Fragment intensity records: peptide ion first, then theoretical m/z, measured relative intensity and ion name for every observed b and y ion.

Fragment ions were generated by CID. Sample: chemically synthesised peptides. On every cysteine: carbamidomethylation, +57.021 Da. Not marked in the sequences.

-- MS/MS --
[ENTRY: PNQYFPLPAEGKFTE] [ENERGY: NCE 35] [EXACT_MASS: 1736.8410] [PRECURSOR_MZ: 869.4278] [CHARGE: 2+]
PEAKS
340.162 | 14.0 b3
396.177 | 2.0 y3
439.716 | 2.0 y8²⁺
503.225 | 12.0 b4
524.271 | 2.0 y4
581.293 | 13.0 y5
618.319 | 2.0 y11²⁺
650.293 | 27.0 b5
671.843 | 1.0 b12²⁺
699.851 | 1.0 y12²⁺
710.336 | 7.0 y6
745.377 | 7.0 b13²⁺
747.346 | 4.0 b6
763.880 | 3.0 y13²⁺
781.373 | 8.0 y7
795.901 | 12.0 b14²⁺
820.901 | 3.0 y14²⁺
860.430 | 13.0 b7
878.425 | 41.0 y8
957.483 | 2.0 b8
991.509 | 6.0 y9
1028.520 | 5.0 b9
1088.562 | 100.0 y10
1157.563 | 11.0 b10
1214.584 | 2.0 b11
1235.631 | 34.0 y11
1342.679 | 6.0 b12
1398.694 | 10.0 y12
1526.753 | 3.0 y13

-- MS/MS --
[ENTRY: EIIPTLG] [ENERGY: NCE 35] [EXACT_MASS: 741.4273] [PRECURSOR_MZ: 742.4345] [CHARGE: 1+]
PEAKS
243.134 | 1.0 b2
290.171 | 1.0 y3
356.218 | 1.0 b3
387.224 | 100.0 y4
500.308 | 6.0 y5
554.318 | 6.0 b5
667.403 | 49.0 b6

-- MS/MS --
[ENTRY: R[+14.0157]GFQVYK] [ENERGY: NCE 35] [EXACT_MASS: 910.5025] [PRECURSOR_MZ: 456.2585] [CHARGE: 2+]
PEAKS
147.113 | 12.0 y1
252.140 | 2.0 b4²⁺
301.674 | 2.0 b5²⁺
310.176 | 32.0 y2
375.214 | 3.0 b3
409.245 | 5.0 y3
503.272 | 23.0 b4
602.341 | 100.0 b5
741.393 | 3.0 y6
765.404 | 63.0 b6

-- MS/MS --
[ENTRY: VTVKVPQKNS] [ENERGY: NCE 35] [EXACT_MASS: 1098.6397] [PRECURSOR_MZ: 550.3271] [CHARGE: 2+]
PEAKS
201.123 | 10.2 b2
220.093 | 12.5 y2
336.687 | 1.1 y6²⁺
348.188 | 11.4 y3
376.737 | 1.1 b7²⁺
400.735 | 3.4 y7²⁺
428.287 | 15.9 b4
440.784 | 12.5 b8²⁺
450.269 | 19.3 y8²⁺
476.246 | 4.5 y4
497.806 | 100.0 b9²⁺
500.793 | 26.1 y9²⁺
527.355 | 73.9 b5
573.299 | 52.3 y5
624.408 | 3.4 b6
672.367 | 25.0 y6
752.466 | 22.7 b7
800.462 | 19.3 y7
880.561 | 20.5 b8
899.531 | 14.8 y8
1000.579 | 2.3 y9

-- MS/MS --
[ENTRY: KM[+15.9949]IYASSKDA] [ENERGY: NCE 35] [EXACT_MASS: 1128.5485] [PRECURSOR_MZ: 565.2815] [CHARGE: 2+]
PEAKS
205.082 | 3.0 y2
276.138 | 2.0 b2
333.177 | 3.0 y3
355.681 | 1.0 b6²⁺
389.222 | 6.0 b3
399.197 | 2.0 b7²⁺
420.209 | 5.0 y4
427.716 | 2.0 y8²⁺
463.244 | 3.0 b8²⁺
501.234 | 18.0 y9²⁺
507.241 | 14.0 y5
520.758 | 100.0 b9²⁺
552.285 | 10.0 b4
578.278 | 4.0 y6
623.322 | 8.0 b5
710.354 | 8.0 b6
741.341 | 11.0 y7
797.386 | 19.0 b7
854.425 | 16.0 y8
925.481 | 10.0 b8
1001.461 | 24.0 y9

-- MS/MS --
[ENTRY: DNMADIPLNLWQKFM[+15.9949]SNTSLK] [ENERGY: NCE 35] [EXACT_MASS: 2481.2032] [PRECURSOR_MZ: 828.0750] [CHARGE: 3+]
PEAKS
361.118 | 4.0 b3
432.155 | 3.0 b4
536.279 | 1.0 y9²⁺
547.182 | 4.0 b5
600.308 | 1.0 y10²⁺
649.352 | 2.0 y6
660.266 | 9.0 b6
693.348 | 3.0 y11²⁺
749.890 | 2.0 y12²⁺
757.319 | 2.0 b7
770.385 | 2.0 b13²⁺
796.387 | 6.0 y7
806.911 | 8.0 y13²⁺
863.453 | 1.0 y14²⁺
911.980 | 100.0 y15²⁺
917.437 | 2.0 b15²⁺
968.522 | 21.0 y16²⁺
1017.974 | 2.0 b17²⁺
1026.035 | 51.0 y17²⁺
1061.554 | 53.0 y18²⁺
1068.498 | 2.0 b18²⁺
1097.530 | 1.0 b10
1112.014 | 3.0 b19²⁺
1127.074 | 16.0 y19²⁺
1168.556 | 2.0 b20²⁺

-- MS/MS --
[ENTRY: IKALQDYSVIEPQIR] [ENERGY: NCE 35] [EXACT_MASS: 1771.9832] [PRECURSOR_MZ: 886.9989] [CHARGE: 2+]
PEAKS
288.203 | 1.0 y2
313.223 | 7.0 b3
416.262 | 1.0 y3
426.307 | 4.0 b4
427.758 | 2.0 y7²⁺
509.782 | 2.0 b9²⁺
513.314 | 100.0 y4
552.806 | 1.0 y9²⁺
554.366 | 6.0 b5
566.324 | 2.0 b10²⁺
610.320 | 2.0 y10²⁺
630.845 | 2.0 b11²⁺
642.357 | 60.0 y5
669.393 | 28.0 b6
674.349 | 2.0 y11²⁺
730.891 | 2.0 y12²⁺
755.441 | 64.0 y6
766.409 | 2.0 y13²⁺
799.943 | 5.0 b14²⁺
830.457 | 15.0 y14²⁺
832.456 | 21.0 b7
854.509 | 55.0 y7
919.488 | 6.0 b8
941.541 | 49.0 y8
1018.557 | 32.0 b9
1104.605 | 56.0 y9
1131.641 | 35.0 b10
1219.632 | 44.0 y10
1260.683 | 62.0 b11
1347.690 | 30.0 y11
1460.774 | 18.0 y12
1485.795 | 2.0 b13
1531.812 | 34.0 y13
1598.879 | 7.0 b14

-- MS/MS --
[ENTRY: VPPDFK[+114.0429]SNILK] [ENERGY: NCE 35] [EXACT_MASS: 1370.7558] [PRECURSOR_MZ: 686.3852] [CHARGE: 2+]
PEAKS
409.208 | 2.0 b4
487.324 | 1.0 y4
556.277 | 2.0 b5
574.356 | 3.0 y5
588.325 | 18.0 y9²⁺
613.332 | 2.0 b10²⁺
636.851 | 100.0 y10²⁺
798.414 | 2.0 b6
816.494 | 2.0 y6
963.562 | 4.0 y7
1112.573 | 7.0 b9
1175.642 | 30.0 y9
1225.658 | 3.0 b10

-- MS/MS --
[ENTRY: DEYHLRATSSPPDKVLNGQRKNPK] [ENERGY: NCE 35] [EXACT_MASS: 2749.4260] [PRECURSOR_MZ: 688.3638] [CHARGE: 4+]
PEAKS
244.166 | 9.2 y2
245.077 | 10.8 b2
276.500 | 3.1 y7³⁺
329.645 | 1.5 b5²⁺
358.208 | 6.2 y3
385.735 | 3.1 y6²⁺
408.140 | 20.0 b3
414.246 | 7.7 y7²⁺
427.930 | 6.2 y11³⁺
443.214 | 10.8 b7²⁺
452.218 | 1.5 b12³⁺
466.272 | 3.1 y12³⁺
471.267 | 7.7 y8²⁺
486.303 | 6.2 y4
490.560 | 3.1 b13³⁺
493.738 | 10.8 b8²⁺
498.623 | 10.8 y13³⁺
530.974 | 80.0 y14³⁺
533.258 | 3.1 b14³⁺
537.254 | 13.8 b9²⁺
545.199 | 18.5 b4
559.985 | 16.9 y15³⁺
566.281 | 10.8 b15³⁺
577.344 | 16.9 y10²⁺
580.770 | 26.1 b10²⁺
588.995 | 9.2 y16³⁺
603.976 | 9.2 b16³⁺
629.297 | 13.8 b11²⁺
641.391 | 40.0 y11²⁺
642.405 | 16.9 y5
646.357 | 23.1 y18³⁺
658.283 | 13.8 b5
660.997 | 16.9 b18³⁺
677.823 | 26.1 b12²⁺
698.905 | 20.0 y12²⁺
703.684 | 4.6 b19³⁺
735.336 | 10.8 b13²⁺
736.085 | 60.0 y20³⁺
747.431 | 69.2 y13²⁺
755.717 | 13.8 b20³⁺
770.463 | 10.8 y6
781.772 | 100.0 y21³⁺
795.957 | 83.1 y14²⁺
798.416 | 15.4 b21³⁺
799.384 | 18.5 b14²⁺
814.384 | 12.3 b6
827.485 | 10.8 y7
836.126 | 92.3 y22³⁺
839.473 | 32.3 y15²⁺
848.918 | 7.7 b15²⁺
868.781 | 20.0 b23³⁺
879.140 | 7.7 y23³⁺
882.989 | 27.7 y16²⁺
885.421 | 7.7 b7
905.460 | 7.7 b16²⁺
933.513 | 10.8 y17²⁺
941.528 | 9.2 y8
962.482 | 3.1 b17²⁺
969.032 | 15.4 y18²⁺
986.469 | 4.6 b8
1054.612 | 6.2 y9
1055.022 | 6.2 b19²⁺
1073.501 | 6.2 b9
1133.072 | 6.2 b20²⁺
1153.680 | 1.5 y10
1160.533 | 21.5 b10

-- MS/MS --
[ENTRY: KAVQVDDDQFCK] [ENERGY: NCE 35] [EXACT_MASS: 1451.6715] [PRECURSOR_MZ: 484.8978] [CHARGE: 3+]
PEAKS
147.113 | 11.0 y1
200.139 | 5.0 b2
214.137 | 4.0 b4²⁺
227.610 | 2.0 y3²⁺
263.671 | 11.0 b5²⁺
291.639 | 14.0 y4²⁺
299.208 | 20.0 b3
307.143 | 26.0 y2
321.184 | 21.0 b6²⁺
349.152 | 15.0 y5²⁺
378.698 | 15.0 b7²⁺
406.666 | 30.0 y6²⁺
427.266 | 65.0 b4
436.211 | 32.0 b8²⁺
454.212 | 100.0 y3
464.179 | 36.0 y7²⁺
500.241 | 50.0 b9²⁺
513.714 | 15.0 y8²⁺
526.335 | 37.0 b5
573.775 | 22.0 b10²⁺
577.743 | 13.0 y9²⁺
582.270 | 34.0 y4
627.277 | 8.0 y10²⁺
641.362 | 20.0 b6
653.790 | 62.0 b11²⁺
662.796 | 2.0 y11²⁺
697.297 | 16.0 y5
756.389 | 11.0 b7
812.324 | 30.0 y6
871.416 | 10.0 b8
927.351 | 16.0 y7
999.474 | 2.0 b9

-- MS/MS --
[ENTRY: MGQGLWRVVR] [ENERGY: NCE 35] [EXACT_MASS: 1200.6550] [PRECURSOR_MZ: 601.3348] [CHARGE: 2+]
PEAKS
175.119 | 18.0 y1
189.069 | 2.0 b2
274.187 | 10.0 y2
317.128 | 6.0 b3
358.222 | 3.0 y5²⁺
373.256 | 23.0 y3
374.149 | 7.0 b4
414.764 | 4.0 y6²⁺
415.211 | 5.0 b7²⁺
443.275 | 14.0 y7²⁺
464.745 | 4.0 b8²⁺
487.233 | 8.0 b5
507.304 | 14.0 y8²⁺
514.279 | 5.0 b9²⁺
529.357 | 5.0 y4
535.815 | 11.0 y9²⁺
673.313 | 7.0 b6
715.436 | 7.0 y5
828.520 | 2.0 y6
829.414 | 17.0 b7
885.542 | 4.0 y7
928.482 | 19.0 b8
1027.551 | 100.0 b9
1070.622 | 1.0 y9

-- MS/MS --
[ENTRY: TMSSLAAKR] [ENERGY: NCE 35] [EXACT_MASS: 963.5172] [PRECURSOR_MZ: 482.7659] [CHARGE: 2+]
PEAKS
175.119 | 7.0 y1
233.095 | 17.0 b2
279.690 | 2.0 y5²⁺
303.214 | 4.0 y2
320.127 | 5.0 b3
323.206 | 3.0 y6²⁺
366.722 | 59.0 y7²⁺
374.251 | 12.0 y3
432.242 | 11.0 y8²⁺
445.288 | 30.0 y4
520.244 | 3.0 b5
558.372 | 13.0 y5
591.281 | 2.0 b6
645.404 | 20.0 y6
662.318 | 1.0 b7
732.436 | 100.0 y7
790.413 | 2.0 b8

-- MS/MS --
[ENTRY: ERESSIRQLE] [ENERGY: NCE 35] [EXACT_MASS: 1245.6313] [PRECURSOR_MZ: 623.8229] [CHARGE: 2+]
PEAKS
261.145 | 3.0 y2
286.151 | 5.0 b2
373.214 | 1.0 y6²⁺
389.203 | 3.0 y3
415.194 | 5.0 b3
416.730 | 1.0 y7²⁺
429.725 | 16.0 b7²⁺
493.754 | 21.0 b8²⁺
502.226 | 5.0 b4
545.304 | 7.0 y4
550.296 | 26.0 b9²⁺
559.302 | 100.0 y9²⁺
589.258 | 5.0 b5
658.388 | 5.0 y5
702.342 | 7.0 b6
745.420 | 7.0 y6
832.452 | 16.0 y7
858.443 | 3.0 b7
961.495 | 18.0 y8
986.501 | 1.0 b8

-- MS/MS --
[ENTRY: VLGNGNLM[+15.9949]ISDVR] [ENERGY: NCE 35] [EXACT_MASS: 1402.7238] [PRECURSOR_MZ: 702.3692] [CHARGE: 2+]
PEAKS
213.160 | 4.0 b2
270.181 | 2.0 b3
274.187 | 63.0 y2
384.224 | 7.0 b4
389.214 | 15.0 y3
425.229 | 1.0 y7²⁺
441.246 | 3.0 b5
476.246 | 57.0 y4
510.761 | 8.0 y9²⁺
555.289 | 6.0 b6
567.782 | 13.0 y10²⁺
589.330 | 38.0 y5
596.293 | 100.0 y11²⁺
652.835 | 38.0 y12²⁺
668.373 | 10.0 b7
736.366 | 52.0 y6
815.408 | 6.0 b8
849.450 | 32.0 y7
928.492 | 18.0 b9
963.493 | 19.0 y8
1015.524 | 6.0 b10
1020.514 | 32.0 y9
1130.551 | 59.0 b11
1134.557 | 7.0 y10
1191.579 | 40.0 y11
1229.620 | 15.0 b12